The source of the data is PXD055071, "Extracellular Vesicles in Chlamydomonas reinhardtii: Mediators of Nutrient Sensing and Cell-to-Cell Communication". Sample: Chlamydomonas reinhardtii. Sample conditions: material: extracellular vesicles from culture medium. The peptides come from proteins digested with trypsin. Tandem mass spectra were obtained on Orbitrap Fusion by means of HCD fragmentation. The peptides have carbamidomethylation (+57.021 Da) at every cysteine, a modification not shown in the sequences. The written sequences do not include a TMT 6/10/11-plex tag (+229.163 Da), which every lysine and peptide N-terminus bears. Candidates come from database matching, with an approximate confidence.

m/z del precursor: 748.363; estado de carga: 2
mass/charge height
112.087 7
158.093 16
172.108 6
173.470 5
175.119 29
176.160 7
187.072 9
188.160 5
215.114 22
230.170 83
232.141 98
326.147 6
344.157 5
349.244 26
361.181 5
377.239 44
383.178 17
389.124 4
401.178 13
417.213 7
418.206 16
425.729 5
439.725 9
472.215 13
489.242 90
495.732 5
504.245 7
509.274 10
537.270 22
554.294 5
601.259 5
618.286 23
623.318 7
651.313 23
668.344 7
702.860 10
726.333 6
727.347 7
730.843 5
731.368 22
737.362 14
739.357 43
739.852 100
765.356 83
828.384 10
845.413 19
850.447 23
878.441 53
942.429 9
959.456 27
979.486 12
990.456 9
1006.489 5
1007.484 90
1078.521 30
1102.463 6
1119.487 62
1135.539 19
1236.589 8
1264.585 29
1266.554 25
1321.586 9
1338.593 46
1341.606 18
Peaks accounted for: 175.12 is y1; 232.14 is y2; 361.18 is y3; 418.21 is y4; 489.24 is y5; 618.29 is y6; 731.37 is y7; 845.41 is y8; 959.46 is y9; 1119.49 is y10; 377.24 is b1; 537.27 is b2; 651.31 is b3; 765.36 is b4; 878.44 is b5; 1007.48 is b6; 1078.52 is b7; 1135.54 is b8; 1264.59 is b9; 158.09 is y1-NH3; 215.11 is y2-NH3; 344.16 is y3-NH3; 401.18 is y4-NH3; 472.22 is y5-NH3; 601.26 is y6-NH3; 828.38 is y8-NH3; 942.43 is y9-NH3; 1102.46 is y10-NH3; 990.46 is b6-NH3; 349.24 is a1; 509.27 is a2; 623.32 is a3; 737.36 is a4; 850.45 is a5; 979.49 is a6; 1236.59 is a9; 739.36 is p-H2O^2; 739.85 is p-NH3^2; 187.07 is GE internal; 389.12 is CNN internal; 112.09 is imm. R-NH3; 230.17 is intact tag
Candidate: FCNNIEAGEGR
Posterior probability: 0.99
PTMs: only the fixed ones | Theoretical neutral mass: 1494.7088 Da | Backbone bonds with an ion: 10 of 10 | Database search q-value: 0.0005 | Protein match: Golgi apparatus protein 1 (CHLRE_12g512000v5, A0A2K3D2H8) | Precursor neutral mass: 1494.711 Da